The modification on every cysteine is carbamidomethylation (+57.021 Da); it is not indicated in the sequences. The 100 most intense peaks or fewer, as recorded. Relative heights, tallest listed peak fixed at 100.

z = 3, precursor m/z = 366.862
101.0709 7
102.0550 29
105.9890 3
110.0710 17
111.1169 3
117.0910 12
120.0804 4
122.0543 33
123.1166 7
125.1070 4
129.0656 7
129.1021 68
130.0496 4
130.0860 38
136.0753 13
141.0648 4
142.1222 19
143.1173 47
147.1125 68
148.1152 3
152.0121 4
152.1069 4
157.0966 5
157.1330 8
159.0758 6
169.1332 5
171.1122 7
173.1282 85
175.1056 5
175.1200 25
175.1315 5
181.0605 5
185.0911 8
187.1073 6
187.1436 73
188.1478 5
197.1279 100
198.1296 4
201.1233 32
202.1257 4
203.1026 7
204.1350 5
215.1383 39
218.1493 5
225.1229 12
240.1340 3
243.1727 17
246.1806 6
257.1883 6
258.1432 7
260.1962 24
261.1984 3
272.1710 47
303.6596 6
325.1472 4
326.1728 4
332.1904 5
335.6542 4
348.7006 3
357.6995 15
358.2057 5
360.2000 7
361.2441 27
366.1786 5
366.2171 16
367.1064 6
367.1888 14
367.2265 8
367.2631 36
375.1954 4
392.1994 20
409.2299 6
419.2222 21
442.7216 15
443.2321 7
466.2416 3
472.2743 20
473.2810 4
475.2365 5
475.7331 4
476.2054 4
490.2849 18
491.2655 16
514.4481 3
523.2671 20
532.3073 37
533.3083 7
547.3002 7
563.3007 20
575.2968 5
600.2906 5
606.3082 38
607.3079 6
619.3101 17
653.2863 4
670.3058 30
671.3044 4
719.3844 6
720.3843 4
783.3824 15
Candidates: {"LTTIM[+15.9949]NHPR": "very high"}
Modifications: oxidation on M5 | Formula: C46H79N15O14S | Calculated mass: 1097.5652 Da | Intensity explained: 32% | Bond coverage: 7 of 8 | Protein: Small ribosomal subunit protein uS13 (rps18, Q869U7) | Residues: 69-77 | Protein's organism: Dictyostelium discoideum | Observed mass: 1097.564 Da | Order not fixed by the main ion series: L1-T2
What each peak is:
  110.07 Imm-H
  175.12 y1
  187.14 a2
  188.15 a2 isotope
  197.13 b2-H2O
  198.13 b2-H2O isotope
  215.14 b2
  272.17 y2
  303.66 y5-CH4SO²⁺
  335.65 y5²⁺
  360.20 y6-CH4SO²⁺
  392.20 y6²⁺
  409.23 y3
  442.72 y7²⁺
  523.27 y4
  606.31 y5-CH4SO
  607.31 y5-CH4SO isotope
  653.29 y5-NH3
  670.31 y5
  671.30 y5 isotope
  783.38 y6

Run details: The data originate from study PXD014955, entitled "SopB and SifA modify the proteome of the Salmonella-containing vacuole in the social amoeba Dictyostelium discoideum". Organisms in this study: Dictyostelium discoideum and Salmonella enterica subsp. enterica serovar Typhimurium str. 14028S. The study asks how the Salmonella Typhimurium effectors SopB and SifA remodel the Salmonella-containing vacuole in the amoeba Dictyostelium discoideum. Fractions enriched in the vacuoles were isolated from amoebae infected with wild-type, sopB or sifA bacteria and analysed by gel-fractionated shotgun proteomics. Experimental condition: fraction: gel slice 7. The digest was prepared with trypsin. Peptides were fragmented with HCD and the spectra were recorded on Q Exactive.